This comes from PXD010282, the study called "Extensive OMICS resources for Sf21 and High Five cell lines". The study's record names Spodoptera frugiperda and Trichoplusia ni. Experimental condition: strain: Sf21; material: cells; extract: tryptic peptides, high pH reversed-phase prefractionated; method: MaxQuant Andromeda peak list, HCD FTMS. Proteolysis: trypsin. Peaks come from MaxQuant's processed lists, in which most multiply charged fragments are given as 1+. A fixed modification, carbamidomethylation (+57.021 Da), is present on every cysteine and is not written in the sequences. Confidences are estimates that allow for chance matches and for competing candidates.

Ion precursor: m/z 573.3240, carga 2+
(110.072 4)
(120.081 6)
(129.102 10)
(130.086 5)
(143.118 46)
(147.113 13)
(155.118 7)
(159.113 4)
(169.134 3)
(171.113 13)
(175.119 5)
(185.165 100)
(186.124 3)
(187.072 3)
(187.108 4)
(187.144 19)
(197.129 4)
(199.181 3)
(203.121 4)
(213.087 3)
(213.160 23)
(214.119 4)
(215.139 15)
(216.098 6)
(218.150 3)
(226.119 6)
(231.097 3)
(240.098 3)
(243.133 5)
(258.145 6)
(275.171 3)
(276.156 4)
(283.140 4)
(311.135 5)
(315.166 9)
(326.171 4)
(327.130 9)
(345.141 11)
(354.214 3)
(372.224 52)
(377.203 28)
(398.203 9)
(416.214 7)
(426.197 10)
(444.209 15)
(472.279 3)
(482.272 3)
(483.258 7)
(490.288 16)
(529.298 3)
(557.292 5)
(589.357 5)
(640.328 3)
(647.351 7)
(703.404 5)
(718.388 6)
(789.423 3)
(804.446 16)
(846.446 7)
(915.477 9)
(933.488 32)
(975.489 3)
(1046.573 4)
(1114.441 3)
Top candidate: VIETNVITEK
Chance of being right: 99%
Modifications: none; Chemical formula: C50H88N12O18; Mass error: -0.4 ppm; Intensity explained: 61%; Measured neutral mass: 1144.633 Da
Fragment ions:
(110.072 4) "none"
(120.081 6) "none"
(129.102 10) "y1-H2O"
(130.086 5) "y1-NH3"
(143.118 46) "none"
(147.113 13) "y1"
(155.118 7) "none"
(159.113 4) "none"
(169.134 3) "none"
(171.113 13) "none"
(175.119 5) "none"
(185.165 100) "a2"
(186.124 3) "internal NV-CO"
(187.072 3) "none"
(187.108 4) "none"
(187.144 19) "internal IT-CO"
(197.129 4) "internal IT-H2O"
(199.181 3) "none"
(203.121 4) "none"
(213.087 3) "internal ET-H2O"
(213.160 23) "b2"
(214.119 4) "internal NV"
(215.139 15) "internal IT"
(216.098 6) "internal TN"
(218.150 3) "none"
(226.119 6) "none"
(231.097 3) "internal ET"
(240.098 3) "none"
(243.133 5) "internal IE"
(258.145 6) "y2-H2O"
(275.171 3) "none"
(276.156 4) "y2"
(283.140 4) "none"
(311.135 5) "none"
(315.166 9) "internal TNV"
(326.171 4) "none"
(327.130 9) "internal ETN-H2O"
(345.141 11) "internal ETN"
(354.214 3) "none"
(372.224 52) "none"
(377.203 28) "y3"
(398.203 9) "none"
(416.214 7) "none"
(426.197 10) "none"
(444.209 15) "internal ETNV"
(472.279 3) "y4-H2O"
(482.272 3) "none"
(483.258 7) "none"
(490.288 16) "y4"
(529.298 3) "a5"
(557.292 5) "b5"
(589.357 5) "y5"
(640.328 3) "none"
(647.351 7) "none"
(703.404 5) "y6"
(718.388 6) "none"
(789.423 3) "none"
(804.446 16) "y7"
(846.446 7) "none"
(915.477 9) "y8-H2O"
(933.488 32) "y8"
(975.489 3) "none"
(1046.573 4) "y9"
(1114.441 3) "none"